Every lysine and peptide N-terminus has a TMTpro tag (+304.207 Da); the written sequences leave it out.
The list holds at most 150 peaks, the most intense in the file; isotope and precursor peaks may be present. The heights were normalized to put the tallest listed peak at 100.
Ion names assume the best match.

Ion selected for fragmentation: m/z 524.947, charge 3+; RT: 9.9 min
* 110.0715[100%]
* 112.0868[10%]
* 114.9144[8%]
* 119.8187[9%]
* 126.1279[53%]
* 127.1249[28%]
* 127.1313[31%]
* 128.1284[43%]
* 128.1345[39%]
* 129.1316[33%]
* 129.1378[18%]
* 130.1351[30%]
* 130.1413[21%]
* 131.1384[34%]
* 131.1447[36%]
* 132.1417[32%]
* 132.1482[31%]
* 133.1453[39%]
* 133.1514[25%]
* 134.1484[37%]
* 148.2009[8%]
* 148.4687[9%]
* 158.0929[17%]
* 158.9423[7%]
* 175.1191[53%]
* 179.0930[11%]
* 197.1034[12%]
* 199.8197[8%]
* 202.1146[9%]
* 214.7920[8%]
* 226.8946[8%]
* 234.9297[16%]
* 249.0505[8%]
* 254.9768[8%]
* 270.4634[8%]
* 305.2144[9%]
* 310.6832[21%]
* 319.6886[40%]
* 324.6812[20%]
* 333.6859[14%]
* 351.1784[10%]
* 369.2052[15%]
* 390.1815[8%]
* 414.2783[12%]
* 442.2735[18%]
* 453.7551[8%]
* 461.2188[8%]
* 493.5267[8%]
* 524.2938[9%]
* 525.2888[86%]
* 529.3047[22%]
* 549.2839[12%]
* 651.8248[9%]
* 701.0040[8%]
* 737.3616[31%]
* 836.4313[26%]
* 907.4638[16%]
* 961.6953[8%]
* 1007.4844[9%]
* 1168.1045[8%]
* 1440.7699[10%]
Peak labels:
| m/z | ion |
|---|---|
| 175.1191 | y_1 |
| 549.2839 | y_5 |
| 737.3616 | y_7 |
| 836.4313 | y_8 |
| 907.4638 | y_9 |
| 442.2735 | b_1 |
| 529.3047 | b_2 |
| 333.6859 | b_3 2+ |
| 369.2052 | b_4 2+ |
| 158.0929 | y_1-NH3 |
| 390.1815 | y_3-NH3 |
| 461.2188 | y_4-NH3 |
| 324.6812 | b_3-H2O 2+ |
| 414.2783 | a_1 |
| 110.0715 | immonium H |
| 112.0868 | immonium R-NH3 |
| 305.2144 | whole tag |
| 126.1279 | tag reporter |
| 127.1249 | tag reporter |
| 127.1313 | tag reporter |
| 128.1284 | tag reporter |
| 128.1345 | tag reporter |
| 129.1316 | tag reporter |
| 129.1378 | tag reporter |
| 130.1351 | tag reporter |
| 130.1413 | tag reporter |
| 131.1384 | tag reporter |
| 131.1447 | tag reporter |
| 132.1417 | tag reporter |
| 132.1482 | tag reporter |
| 133.1453 | tag reporter |
| 133.1514 | tag reporter |
| 134.1484 | tag reporter |
Peptide: HSHAVSTAAMTR (confidence 0.99)
Mods: only the fixed ones
Molecular formula: C59[13C]7H110N20[15N]2O20S
Calculated mass: 1571.8163 Da
Intensity explained: 71%
Bond coverage: 7 of 11
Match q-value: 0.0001
Organism: Homo sapiens
Measured neutral mass: 1571.819 Da
Stretches of unproven order: S6-T7, A8-T11

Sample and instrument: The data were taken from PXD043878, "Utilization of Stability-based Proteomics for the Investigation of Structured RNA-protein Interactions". Taxon: Homo sapiens. Recorded for this sample: strain: LNCaP; material: nuclear lysate. Protease for the digest: trypsin. Note that the data were acquired on Orbitrap Exploris 480 with HCD fragmentation.